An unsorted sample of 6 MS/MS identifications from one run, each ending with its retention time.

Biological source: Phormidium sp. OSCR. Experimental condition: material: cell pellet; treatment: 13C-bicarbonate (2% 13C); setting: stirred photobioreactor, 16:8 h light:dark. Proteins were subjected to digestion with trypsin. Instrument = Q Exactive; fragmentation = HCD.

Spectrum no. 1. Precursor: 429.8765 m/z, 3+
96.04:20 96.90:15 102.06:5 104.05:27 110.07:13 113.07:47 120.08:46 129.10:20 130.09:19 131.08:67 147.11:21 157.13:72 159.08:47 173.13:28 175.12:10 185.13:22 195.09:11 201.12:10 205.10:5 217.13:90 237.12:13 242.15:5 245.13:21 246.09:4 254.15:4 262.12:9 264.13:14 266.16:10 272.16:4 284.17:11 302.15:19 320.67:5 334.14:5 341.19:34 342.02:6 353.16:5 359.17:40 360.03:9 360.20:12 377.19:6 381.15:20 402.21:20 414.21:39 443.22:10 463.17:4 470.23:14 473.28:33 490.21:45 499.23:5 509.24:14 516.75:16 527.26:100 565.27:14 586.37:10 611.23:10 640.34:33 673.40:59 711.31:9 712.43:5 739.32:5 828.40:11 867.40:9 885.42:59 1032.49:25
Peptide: GTPFGGMLGEGHK
Conf.: 0.99
Peak assignments:
527.26  y5
217.13  internal PF-CO
131.08  a2
885.42  y9
159.08  b2
120.08  imm(F)
490.21  internal PFGGM
359.17  internal PFGG
341.19  y3
640.34  y6
104.05  imm(M)
1032.49  y10
147.11  y1
245.13  internal PF
129.10  y1-H2O
381.15  internal GEGH
130.09  y1-NH3
302.15  internal PFG
516.75  y10++
509.24  y5-H2O
470.23  y4
565.27  y11++
264.13  y5++
110.07  imm(H)
284.17  y2
195.09  internal GH
828.40  y8
443.22  y9++
266.16  y2-H2O
262.12  internal FGG
377.19  y7-H2O++
205.10  internal FG
102.06  imm(E)
320.67  y6++
499.23  b6-H2O
246.09  internal GGM
RT: 96.0 min

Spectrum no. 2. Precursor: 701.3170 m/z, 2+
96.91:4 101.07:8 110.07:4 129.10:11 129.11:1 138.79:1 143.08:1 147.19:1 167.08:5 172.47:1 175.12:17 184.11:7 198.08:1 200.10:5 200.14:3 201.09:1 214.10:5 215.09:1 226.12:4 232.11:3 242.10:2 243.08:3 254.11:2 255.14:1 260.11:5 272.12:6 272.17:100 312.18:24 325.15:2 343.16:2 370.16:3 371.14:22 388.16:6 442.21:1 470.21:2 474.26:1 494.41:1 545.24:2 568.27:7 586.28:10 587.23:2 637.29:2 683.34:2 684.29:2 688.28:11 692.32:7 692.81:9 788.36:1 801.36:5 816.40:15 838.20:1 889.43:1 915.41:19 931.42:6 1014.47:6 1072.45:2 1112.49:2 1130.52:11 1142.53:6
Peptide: QMQVNITC[+57.0215]DHR
Conf.: 0.90
Peak assignments:
312.18  y2
371.14  b3-NH3
915.41  y7
175.12  y1
688.28  y5
692.81  precursor-NH3++
101.07  a1
692.32  precursor-H2O++
1142.53  y9
1014.47  y8
388.16  b3
801.36  y6
260.11  b2
110.07  imm(H)
232.11  a2
370.16  b3-H2O
243.08  b2-NH3
242.10  b2-H2O
587.23  y4
470.21  b4-NH3
1072.45  b9-H2O
637.29  y10++
RT: 63.6 min

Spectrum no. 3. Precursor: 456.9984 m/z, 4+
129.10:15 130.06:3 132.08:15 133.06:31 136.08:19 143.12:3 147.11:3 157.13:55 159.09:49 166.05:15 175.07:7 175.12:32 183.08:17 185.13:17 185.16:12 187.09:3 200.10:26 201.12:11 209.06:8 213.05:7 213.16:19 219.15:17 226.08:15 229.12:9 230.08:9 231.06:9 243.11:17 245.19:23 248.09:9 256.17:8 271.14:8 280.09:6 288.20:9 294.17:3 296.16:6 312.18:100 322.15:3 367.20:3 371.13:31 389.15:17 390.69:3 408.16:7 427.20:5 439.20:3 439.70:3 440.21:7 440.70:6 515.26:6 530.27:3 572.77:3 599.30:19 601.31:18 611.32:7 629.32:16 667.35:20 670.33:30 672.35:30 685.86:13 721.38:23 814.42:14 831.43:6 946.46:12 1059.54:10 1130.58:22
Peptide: AQAIALLDRFDALDHR
Conf.: 0.99
Peak assignments:
312.18  y2
175.12  y1
200.10  b2
721.38  y12++
183.08  b2-NH3
629.32  y10++
685.86  y11++
256.17  internal AIA
271.14  b3
611.32  y5
515.26  y8++
427.20  y3
572.77  y9++
367.20  b4-NH3
294.17  y2-H2O
RT: 147.3 min

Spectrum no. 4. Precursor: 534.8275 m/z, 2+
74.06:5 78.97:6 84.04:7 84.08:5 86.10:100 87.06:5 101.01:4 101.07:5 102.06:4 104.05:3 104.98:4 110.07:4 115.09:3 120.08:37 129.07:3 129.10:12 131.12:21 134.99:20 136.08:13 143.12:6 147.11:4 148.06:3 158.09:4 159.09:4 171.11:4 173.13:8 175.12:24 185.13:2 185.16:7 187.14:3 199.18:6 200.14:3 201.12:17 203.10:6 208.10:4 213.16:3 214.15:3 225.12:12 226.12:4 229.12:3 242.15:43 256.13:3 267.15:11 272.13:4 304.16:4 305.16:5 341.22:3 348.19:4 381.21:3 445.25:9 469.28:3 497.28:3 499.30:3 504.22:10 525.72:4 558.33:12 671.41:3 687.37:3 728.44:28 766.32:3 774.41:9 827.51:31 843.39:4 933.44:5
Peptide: LQVGLLAQAR
Conf.: 0.99
Peak assignments:
86.10  imm(L/I)
242.15  b2
827.51  y8
728.44  y7
175.12  y1
225.12  b2-NH3
558.33  y5
445.25  y4
84.04  imm(Q-NH3)
143.12  internal GL-CO
101.07  imm(Q)
171.11  internal GL
158.09  y1-NH3
341.22  b3
671.41  y6
214.15  a2
381.21  b4-NH3
185.13  internal LA
RT: 119.4 min

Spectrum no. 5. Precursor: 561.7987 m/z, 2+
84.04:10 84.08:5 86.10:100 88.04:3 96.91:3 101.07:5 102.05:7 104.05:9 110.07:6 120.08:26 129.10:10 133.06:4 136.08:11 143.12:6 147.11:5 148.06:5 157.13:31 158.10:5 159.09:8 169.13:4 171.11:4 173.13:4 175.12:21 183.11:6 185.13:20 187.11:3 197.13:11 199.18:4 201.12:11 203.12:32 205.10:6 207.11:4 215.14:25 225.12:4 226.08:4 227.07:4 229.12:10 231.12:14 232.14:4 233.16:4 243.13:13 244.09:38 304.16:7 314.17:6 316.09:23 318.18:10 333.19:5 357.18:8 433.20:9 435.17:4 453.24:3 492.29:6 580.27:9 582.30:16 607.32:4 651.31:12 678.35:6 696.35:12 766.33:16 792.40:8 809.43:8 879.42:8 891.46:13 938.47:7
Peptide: ALELNPYFR
Conf.: 0.98
Peak assignments:
86.10  imm(L/I)
157.13  a2
120.08  imm(F)
175.12  y1
185.13  b2
582.30  y4
696.35  y5
136.08  imm(Y)
84.04  imm(E-H2O)
792.40  y6-NH3
809.43  y6
357.18  internal ELN
938.47  y7
102.05  imm(E)
314.17  b3
Probable second peptide in the scan: MVVNADIFGR (2+, m/z 561.29): b2 231.12, y2 232.14, y4 492.29, y5 607.32, y6 678.35, y8 891.46
RT: 137.6 min

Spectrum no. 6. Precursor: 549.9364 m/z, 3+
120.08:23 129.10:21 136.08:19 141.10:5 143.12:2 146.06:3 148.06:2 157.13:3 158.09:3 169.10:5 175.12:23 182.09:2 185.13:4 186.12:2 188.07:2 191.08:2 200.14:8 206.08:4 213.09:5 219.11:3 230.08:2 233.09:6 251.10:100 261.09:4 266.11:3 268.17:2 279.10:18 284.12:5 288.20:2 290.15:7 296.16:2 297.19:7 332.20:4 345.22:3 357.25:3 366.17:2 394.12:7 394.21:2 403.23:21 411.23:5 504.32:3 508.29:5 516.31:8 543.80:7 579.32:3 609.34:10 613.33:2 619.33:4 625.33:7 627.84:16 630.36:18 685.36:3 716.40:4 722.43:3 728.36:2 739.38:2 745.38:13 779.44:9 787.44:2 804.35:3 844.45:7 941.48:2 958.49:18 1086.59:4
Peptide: DYDPAKNVDNLLDR
Conf.: 0.99
Peak assignments:
251.10  a2
175.12  y1
403.23  y3
136.08  imm(Y)
279.10  b2
630.36  y5
958.49  y8
627.84  y11++
745.38  y6
200.14  internal AK
516.31  y4
543.80  y9++
394.12  b3
844.45  y7
625.33  internal PAKNVD
290.15  y2
297.19  internal PAK
411.23  internal PAKN
141.10  internal PA-CO
284.12  internal DPA
213.09  internal DP
169.10  internal PA
619.33  y11-NH3++
1086.59  y9
261.09  b2-H2O
685.36  y12++
579.32  y10++
804.35  b7
158.09  y1-NH3
941.48  y8-NH3
230.08  internal DN
613.33  y5-NH3
728.36  y6-NH3
RT: 130.1 min